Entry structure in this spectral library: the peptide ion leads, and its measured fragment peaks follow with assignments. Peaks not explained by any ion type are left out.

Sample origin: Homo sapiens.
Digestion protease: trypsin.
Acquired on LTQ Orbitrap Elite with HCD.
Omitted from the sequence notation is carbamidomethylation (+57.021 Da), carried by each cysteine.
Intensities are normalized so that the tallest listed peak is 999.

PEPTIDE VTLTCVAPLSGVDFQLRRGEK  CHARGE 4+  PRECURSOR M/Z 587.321
	886.490 : 52 y16^2
	836.959 : 171 y15^2
	801.441 : 999 y14^2
	792.930 : 118 y14-NH3^2
	792.439 : 72 y14-H2O^2
	752.914 : 236 y13^2
	745.391 : 72 b7
	744.406 : 70 y13-NH3^2
	727.384 : 35 b7-H2O
	696.372 : 545 y12^2
	687.857 : 53 y12-NH3^2
	674.350 : 78 b6
	656.346 : 38 b6-H2O
	652.856 : 136 y11^2
	575.284 : 91 b5
	574.810 : 36 y9^2
	569.292 : 27 PLSGVD internal
	557.280 : 81 b5-H2O
	534.630 : 64 y14^3
	517.298 : 188 y8^2
	415.254 : 35 b4
	331.143 : 37 CVA internal
	298.176 : 32 PLS internal
	296.197 : 36 b3-H2O
	262.086 : 56 TC internal
	260.106 : 36 CV internal
	232.112 : 60 CV-CO internal
	215.138 : 37 TL internal
	211.144 : 44 PL internal
	201.123 : 82 b2
	187.144 : 41 TL-CO internal
	183.149 : 145 PL-CO internal
	183.113 : 30 b2-H2O
	173.129 : 64 a2
	133.043 : 47 imm C(cam)
	129.102 : 39 y1-H2O
	120.080 : 44 imm F
Confidence in the match: high

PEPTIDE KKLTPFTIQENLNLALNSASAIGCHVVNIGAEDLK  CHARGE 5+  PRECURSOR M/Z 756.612
	1411.702 : 178 y13
	1194.650 : 126 y11
	1061.546 : 154 y21-NH3^2
	1057.583 : 264 y10
	1034.530 : 132 y20^2
	1004.552 : 125 b18-H2O^2
	977.976 : 445 y19^2
	969.477 : 270 y19-NH3^2
	958.515 : 349 y9
	929.587 : 164 b8
	920.970 : 375 y18^2
	913.021 : 294 b16^2
	904.529 : 133 b16-NH3^2
	877.452 : 347 y17^2
	859.449 : 185 y8
	856.490 : 999 b15^2
	847.978 : 240 b15-NH3^2
	847.482 : 151 b15-H2O^2
	842.428 : 988 y8-NH3
	841.926 : 865 y16^2
	820.968 : 529 b14^2
	812.449 : 159 b14-NH3^2
	764.429 : 750 b13^2
	762.894 : 503 y14^2
	745.411 : 150 y7
	706.352 : 466 y13^2
	676.049 : 132 b18^3
	632.325 : 530 y6
	529.322 : 151 b9^2
	471.327 : 157 b4
	375.220 : 115 y3
	260.196 : 385 y2
	228.134 : 297 NL internal
	159.077 : 139 SA internal
	147.112 : 196 y1
	129.102 : 236 b2^2
	120.080 : 218 imm F
Confidence in the match: high